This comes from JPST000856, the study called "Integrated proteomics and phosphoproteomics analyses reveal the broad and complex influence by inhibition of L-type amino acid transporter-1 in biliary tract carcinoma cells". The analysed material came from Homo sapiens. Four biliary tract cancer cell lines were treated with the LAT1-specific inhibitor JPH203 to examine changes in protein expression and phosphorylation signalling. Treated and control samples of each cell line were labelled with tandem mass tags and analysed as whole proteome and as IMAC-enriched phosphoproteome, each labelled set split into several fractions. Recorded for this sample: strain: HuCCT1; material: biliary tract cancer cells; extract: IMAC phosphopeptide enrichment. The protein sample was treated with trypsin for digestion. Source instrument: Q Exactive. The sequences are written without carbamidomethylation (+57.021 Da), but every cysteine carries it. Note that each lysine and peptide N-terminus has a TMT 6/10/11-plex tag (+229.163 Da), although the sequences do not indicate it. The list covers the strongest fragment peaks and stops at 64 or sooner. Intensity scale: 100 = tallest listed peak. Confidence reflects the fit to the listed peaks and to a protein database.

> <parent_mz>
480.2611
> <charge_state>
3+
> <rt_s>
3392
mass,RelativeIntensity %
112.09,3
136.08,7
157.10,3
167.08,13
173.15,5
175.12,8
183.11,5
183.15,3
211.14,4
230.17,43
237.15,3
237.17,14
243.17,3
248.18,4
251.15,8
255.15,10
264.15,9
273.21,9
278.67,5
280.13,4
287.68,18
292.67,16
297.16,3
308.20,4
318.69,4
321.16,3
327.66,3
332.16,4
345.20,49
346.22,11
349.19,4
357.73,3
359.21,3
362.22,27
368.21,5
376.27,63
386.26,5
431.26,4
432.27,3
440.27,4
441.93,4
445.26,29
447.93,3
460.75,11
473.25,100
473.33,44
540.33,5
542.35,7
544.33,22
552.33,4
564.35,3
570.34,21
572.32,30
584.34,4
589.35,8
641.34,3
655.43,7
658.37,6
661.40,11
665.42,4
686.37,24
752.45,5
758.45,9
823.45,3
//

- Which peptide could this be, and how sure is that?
  1) DQVNLS[Phospho]PK (0.99)

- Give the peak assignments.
  y1 376.27
y2 473.33
y2^2+ 237.17
b1 345.20
b2 473.25
b3 572.32
b4 686.37
y3-H3PO4 542.35
y4-H3PO4 655.43
a2 445.26
a3 544.33
a4 658.37
whole tag 230.17